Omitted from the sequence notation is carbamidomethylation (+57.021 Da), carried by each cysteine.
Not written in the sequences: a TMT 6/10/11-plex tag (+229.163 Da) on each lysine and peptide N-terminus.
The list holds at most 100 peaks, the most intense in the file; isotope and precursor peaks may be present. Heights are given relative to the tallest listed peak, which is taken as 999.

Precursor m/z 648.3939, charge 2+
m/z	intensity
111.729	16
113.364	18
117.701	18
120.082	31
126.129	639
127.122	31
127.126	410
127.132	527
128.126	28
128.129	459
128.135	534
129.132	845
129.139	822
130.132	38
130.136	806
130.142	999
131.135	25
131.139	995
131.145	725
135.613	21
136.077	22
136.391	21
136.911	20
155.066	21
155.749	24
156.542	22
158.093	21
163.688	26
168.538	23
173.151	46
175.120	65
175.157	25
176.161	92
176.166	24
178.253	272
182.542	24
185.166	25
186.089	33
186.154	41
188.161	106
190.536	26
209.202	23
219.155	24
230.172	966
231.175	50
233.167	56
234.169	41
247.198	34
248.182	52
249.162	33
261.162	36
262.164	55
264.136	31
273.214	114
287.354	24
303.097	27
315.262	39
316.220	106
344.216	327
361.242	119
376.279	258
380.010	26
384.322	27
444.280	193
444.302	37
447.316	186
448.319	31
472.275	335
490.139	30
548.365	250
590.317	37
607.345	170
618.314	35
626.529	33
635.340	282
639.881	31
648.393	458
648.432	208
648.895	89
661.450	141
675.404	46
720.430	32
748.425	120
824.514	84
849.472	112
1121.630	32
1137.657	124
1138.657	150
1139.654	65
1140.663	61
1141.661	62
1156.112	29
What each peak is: 376.279 is y1 +K; 447.316 is y2 +A; 548.365 is y3 +T; 661.450 is y4 +L; 824.514 is y5 +Y; 344.216 is b1 +N; 472.275 is b2 +Q; 635.340 is b3 +Y; 748.425 is b4 +L; 849.472 is b5 +T; 618.314 is b3-NH3; 316.220 is a1; 444.280 is a2; 607.345 is a3; 720.430 is a4; 639.881 is prec-NH3++; 648.393 is prec++; 136.077 is immonium Y; 230.172 is intact tag; 126.129 is reporter ion; 127.122 is reporter ion; 127.126 is reporter ion; 127.132 is reporter ion; 128.126 is reporter ion; 128.129 is reporter ion; 128.135 is reporter ion; 129.132 is reporter ion; 129.139 is reporter ion; 130.132 is reporter ion; 130.136 is reporter ion; 130.142 is reporter ion; 131.135 is reporter ion; 131.139 is reporter ion; 131.145 is reporter ion; 231.175 is intact tag 13C; 448.319 is y2 13C; 648.895 is prec++ 13C
First choice: NQYLTAK (very high, 99%)
Calculated monoisotopic mass: 1294.7651 Da
Share of listed intensity explained: 82%
Bonds covered: 6 of 6
Protein match: Transcriptional regulator (Dhaf_4453, B8FVQ5)
Residues: 18-24
Protein's organism: Desulfitobacterium hafniense

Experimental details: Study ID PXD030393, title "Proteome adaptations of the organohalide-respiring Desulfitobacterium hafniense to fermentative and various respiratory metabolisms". The sample is from Desulfitobacterium hafniense DCB-2. The sample: strain: DCB-2; material: cells; extract: OFF-Gel peptide fraction; fraction: 12. The proteins underwent trypsin digestion. Setup: Orbitrap Fusion Lumos, HCD.